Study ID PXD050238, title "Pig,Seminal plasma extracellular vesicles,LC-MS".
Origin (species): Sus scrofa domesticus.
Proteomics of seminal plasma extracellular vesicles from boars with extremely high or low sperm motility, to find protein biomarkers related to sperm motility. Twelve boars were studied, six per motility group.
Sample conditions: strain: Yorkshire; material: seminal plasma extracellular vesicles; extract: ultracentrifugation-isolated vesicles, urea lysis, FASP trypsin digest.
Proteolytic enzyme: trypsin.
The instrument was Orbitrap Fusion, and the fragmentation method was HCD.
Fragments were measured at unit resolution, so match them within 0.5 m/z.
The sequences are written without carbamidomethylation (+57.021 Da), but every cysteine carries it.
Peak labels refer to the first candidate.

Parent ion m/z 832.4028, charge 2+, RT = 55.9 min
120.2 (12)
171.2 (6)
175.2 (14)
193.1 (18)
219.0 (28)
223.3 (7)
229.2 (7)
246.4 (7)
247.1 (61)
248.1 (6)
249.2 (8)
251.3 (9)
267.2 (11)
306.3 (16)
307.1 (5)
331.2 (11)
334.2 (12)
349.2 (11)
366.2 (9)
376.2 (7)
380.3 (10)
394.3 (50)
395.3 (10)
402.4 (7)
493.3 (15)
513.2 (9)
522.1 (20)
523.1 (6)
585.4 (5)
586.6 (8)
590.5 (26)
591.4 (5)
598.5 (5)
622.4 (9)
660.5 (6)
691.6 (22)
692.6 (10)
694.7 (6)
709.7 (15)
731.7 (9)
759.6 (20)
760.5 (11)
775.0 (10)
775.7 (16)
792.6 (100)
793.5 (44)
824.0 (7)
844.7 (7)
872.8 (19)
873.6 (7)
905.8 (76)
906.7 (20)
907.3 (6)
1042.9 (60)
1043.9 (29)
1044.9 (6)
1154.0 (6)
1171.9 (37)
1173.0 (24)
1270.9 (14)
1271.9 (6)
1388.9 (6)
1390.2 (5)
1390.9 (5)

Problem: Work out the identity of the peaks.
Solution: 175.2: y1 +R, 331.2: y3 +GV, 402.4: y4 +A, 590.5: y6 +GM, 691.6: y7 +T, 792.6: y8 +T, 905.8: y9 +L, 1042.9: y10 +H, 522.1: y10²⁺, 1171.9: y11 +E, 586.6: y11²⁺, 1270.9: y12 +V, 709.7: y13²⁺ +F, 775.0: y14²⁺ +M, 247.1: b2 +DM, 394.3: b3 +F, 493.3: b4 +V, 622.4: b5 +E, 759.6: b6 +H, 872.8: b7 +L, 1390.9: b13, 513.2: y10-H2O²⁺, 1154.0: y11-H2O, 229.2: b2-H2O, 376.2: b3-H2O, 366.2: a3, 731.7: a6, 844.7: a7, 120.2: immonium F, 395.3: b3 M+1, 591.4: y6 M+1, 692.6: y7 M+1, 760.5: b6 M+1, 793.5: y8 M+1, 873.6: b7 M+1, 906.7: y9 M+1, 1043.9: y10 M+1, 1173.0: y11 M+1, 1271.9: y12 M+1

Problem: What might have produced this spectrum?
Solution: DMFVEHLTTGMAGVR, 0.99